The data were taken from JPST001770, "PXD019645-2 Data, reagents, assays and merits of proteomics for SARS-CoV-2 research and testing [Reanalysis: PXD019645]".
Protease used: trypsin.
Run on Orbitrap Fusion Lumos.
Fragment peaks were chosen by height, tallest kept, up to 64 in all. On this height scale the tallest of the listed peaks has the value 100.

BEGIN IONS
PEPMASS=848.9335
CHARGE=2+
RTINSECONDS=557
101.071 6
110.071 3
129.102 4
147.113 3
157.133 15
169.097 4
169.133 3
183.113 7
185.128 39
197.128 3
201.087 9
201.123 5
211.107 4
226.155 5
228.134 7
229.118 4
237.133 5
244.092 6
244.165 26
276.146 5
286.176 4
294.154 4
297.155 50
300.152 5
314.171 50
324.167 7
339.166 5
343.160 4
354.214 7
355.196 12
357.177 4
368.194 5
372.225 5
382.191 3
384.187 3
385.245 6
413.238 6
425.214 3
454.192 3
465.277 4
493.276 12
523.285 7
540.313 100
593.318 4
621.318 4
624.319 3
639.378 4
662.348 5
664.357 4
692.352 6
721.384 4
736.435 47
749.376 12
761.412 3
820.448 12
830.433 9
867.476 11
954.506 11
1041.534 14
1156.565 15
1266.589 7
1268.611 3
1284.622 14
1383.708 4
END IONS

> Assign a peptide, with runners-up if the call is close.
LAEVQDSSMPVPAQPK, confident, 99%

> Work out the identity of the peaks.
147.113 y1, 244.165 y2, 372.225 y3, 540.313 y5, 639.378 y6, 736.435 y7, 867.476 y8, 954.506 y9, 1041.534 y10, 1156.565 y11, 1284.622 y12, 692.352 y13(2+), 185.128 b2, 314.171 b3, 413.238 b4, 129.102 y1-18, 226.155 y2-18, 354.214 y3-18, 355.196 y3-17, 523.285 b5-18, 157.133 a2, 286.176 a3, 385.245 a4, 169.097 internal PA, 169.133 internal PV-28, 197.128 internal PV, 201.087 internal AE, 201.123 internal EV-28, 211.107 internal EV-18, 228.134 internal VQ, 229.118 internal EV, 244.092 internal QD, 297.155 internal PAQ, 339.166 internal EVQ-18, 343.160 internal VQD, 357.177 internal EVQ, 493.276 internal PVPAQ, 101.071 Imm-Q

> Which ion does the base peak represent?
That peak, m/z 540.313, is y5: the last 5 residues (PAQPK), charge 1+.

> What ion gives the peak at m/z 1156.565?
The peak at m/z 1156.565 comes from y11, that is, the last 11 residues (DSSMPVPAQPK), charge 1+.

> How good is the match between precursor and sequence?
The mass error is +1.3 ppm, as the calculated m/z is 848.9324.

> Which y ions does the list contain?
y1, y2, y3, y5, y6, y7, y8, y9, y10, y11, y12 and y13.